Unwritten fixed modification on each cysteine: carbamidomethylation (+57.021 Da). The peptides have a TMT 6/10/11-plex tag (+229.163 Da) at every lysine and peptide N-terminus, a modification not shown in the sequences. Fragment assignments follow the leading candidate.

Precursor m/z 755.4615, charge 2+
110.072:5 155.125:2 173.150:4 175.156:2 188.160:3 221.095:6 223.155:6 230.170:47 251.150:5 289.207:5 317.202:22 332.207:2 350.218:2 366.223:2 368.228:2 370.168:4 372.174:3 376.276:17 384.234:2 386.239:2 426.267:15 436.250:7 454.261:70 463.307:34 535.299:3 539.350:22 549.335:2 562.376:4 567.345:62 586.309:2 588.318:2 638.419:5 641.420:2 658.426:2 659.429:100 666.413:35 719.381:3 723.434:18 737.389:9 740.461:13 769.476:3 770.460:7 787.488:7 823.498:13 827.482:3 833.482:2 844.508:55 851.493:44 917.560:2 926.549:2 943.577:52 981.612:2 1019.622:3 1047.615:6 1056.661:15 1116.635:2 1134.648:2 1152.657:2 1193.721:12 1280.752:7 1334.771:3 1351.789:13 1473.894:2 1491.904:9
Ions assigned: Imm-H 110.07; internal HI-CO 223.16; tag ion 230.17; internal HI 251.15; a1 289.21; b1 317.20; internal HIV 350.22; y1 376.28; a2 426.27; b2-H2O 436.25; b2 454.26; y2 463.31; a3 539.35; b3-H2O 549.34; y3 562.38; b3 567.35; a4 638.42; y4-H2O 641.42; y4 659.43; b4 666.41; b5 723.43; y5-H2O 769.48; y5-NH3 770.46; y5 787.49; a6 823.50; y6-NH3 827.48; b6-H2O 833.48; y6 844.51; b6 851.49; y7-NH3 926.55; y7 943.58; a8 1019.62; b8 1047.62; y8 1056.66; b9-H2O 1116.64; b9 1134.65; y9 1193.72
Candidates, best first:
- SHIVGQPVSK, probability 99%
Formula: C62[13C]8H118N16[15N]2O18; Explained intensity: 86%; Cleavages seen: 9 of 9; Source protein: Bifunctional protein FolD (folD, Q99V34); Residues: 167-176

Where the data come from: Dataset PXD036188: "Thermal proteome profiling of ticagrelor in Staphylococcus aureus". The analysed material came from Staphylococcus aureus. Sample details: tmt mix: ticagrelor doses and temperatures (2D thermal proteome profiling). Digestion protease: trypsin. Source instrument: Q Exactive.